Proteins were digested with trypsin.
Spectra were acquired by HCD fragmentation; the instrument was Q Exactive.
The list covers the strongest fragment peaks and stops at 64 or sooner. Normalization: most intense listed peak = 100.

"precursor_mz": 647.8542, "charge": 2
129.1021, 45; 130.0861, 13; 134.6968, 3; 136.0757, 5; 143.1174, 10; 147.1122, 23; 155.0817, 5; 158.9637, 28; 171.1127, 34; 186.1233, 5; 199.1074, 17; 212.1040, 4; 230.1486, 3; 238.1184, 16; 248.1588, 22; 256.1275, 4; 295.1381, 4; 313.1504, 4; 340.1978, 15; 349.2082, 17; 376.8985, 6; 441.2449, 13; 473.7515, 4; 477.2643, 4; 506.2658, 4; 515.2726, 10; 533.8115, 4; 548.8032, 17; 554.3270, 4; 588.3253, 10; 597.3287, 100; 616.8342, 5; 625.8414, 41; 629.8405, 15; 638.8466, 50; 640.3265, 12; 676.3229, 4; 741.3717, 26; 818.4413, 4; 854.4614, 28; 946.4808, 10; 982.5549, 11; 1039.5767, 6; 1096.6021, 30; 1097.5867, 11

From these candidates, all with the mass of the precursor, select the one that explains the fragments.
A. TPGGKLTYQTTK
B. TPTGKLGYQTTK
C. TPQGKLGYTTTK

TPGGKLTYQTTK (A).

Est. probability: 99%
Peak identities: [(597.3287, "y11 2+"), (638.8466, "p-H2O 2+"), (129.1021, "y1-H2O"), (171.1127, "a2"), (1096.6021, "y10"), (854.4614, "y7"), (741.3717, "y6"), (147.1122, "y1"), (248.1588, "y2"), (199.1074, "b2"), (349.2082, "y3"), (548.8032, "y10 2+"), (238.1184, "b3-H2O"), (340.1978, "int PGGK"), (441.2449, "b5"), (130.0861, "y1-NH3"), (640.3265, "y5"), (982.5549, "y8"), (588.3253, "y11-H2O 2+"), (515.2726, "b10-H2O 2+"), (1039.5767, "y9"), (136.0757, "Imm-Y"), (186.1233, "int GK"), (155.0817, "int PG"), (554.3270, "b6"), (313.1504, "b4"), (256.1275, "b3"), (212.1040, "int PGG"), (295.1381, "b4-H2O"), (818.4413, "b8"), (473.7515, "b9 2+"), (477.2643, "y4"), (230.1486, "y2-H2O")]